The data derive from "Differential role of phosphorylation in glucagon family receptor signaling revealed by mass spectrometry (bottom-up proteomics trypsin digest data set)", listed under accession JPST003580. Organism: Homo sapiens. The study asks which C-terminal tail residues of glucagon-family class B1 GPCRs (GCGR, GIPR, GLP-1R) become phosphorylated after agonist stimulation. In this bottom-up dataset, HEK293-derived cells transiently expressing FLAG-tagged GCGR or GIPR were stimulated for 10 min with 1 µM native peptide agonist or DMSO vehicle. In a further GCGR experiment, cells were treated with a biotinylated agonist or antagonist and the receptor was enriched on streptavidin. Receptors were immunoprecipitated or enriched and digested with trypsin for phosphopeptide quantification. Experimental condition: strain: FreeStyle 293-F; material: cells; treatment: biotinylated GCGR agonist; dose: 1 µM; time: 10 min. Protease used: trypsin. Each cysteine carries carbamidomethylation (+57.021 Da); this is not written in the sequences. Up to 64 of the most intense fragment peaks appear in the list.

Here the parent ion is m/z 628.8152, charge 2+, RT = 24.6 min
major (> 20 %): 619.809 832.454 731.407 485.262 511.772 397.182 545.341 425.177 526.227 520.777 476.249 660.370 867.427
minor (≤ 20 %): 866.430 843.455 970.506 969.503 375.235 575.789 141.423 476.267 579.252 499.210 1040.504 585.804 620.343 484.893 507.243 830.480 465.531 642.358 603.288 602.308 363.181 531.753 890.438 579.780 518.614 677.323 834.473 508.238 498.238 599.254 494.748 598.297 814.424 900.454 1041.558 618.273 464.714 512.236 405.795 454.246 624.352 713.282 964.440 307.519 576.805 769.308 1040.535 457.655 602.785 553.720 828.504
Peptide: SEAHTADGISIR (firm, 99%)
Mods: none | Chemical formula: C51H85N17O20 | Precursor error: +0.1 ppm | Explained intensity: 65% | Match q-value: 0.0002 | Neutral mass: 1255.616 Da
Annotated peaks:
ion	m/z
y(3)	375.24
a(4)	397.18
b(4)	425.18
y(9)-H2O++	476.25
y(9)++	485.26
y(10)-H2O++	511.77
y(10)++	520.78
b(5)	526.23
y(5)	545.34
b(6)-H2O	579.25
p-H2O++	619.81
y(6)-H2O	642.36
y(6)	660.37
y(7)	731.41
b(8)	769.31
y(8)	832.45
y(9)	969.50
y(9) M+1	970.51
y(10)	1040.54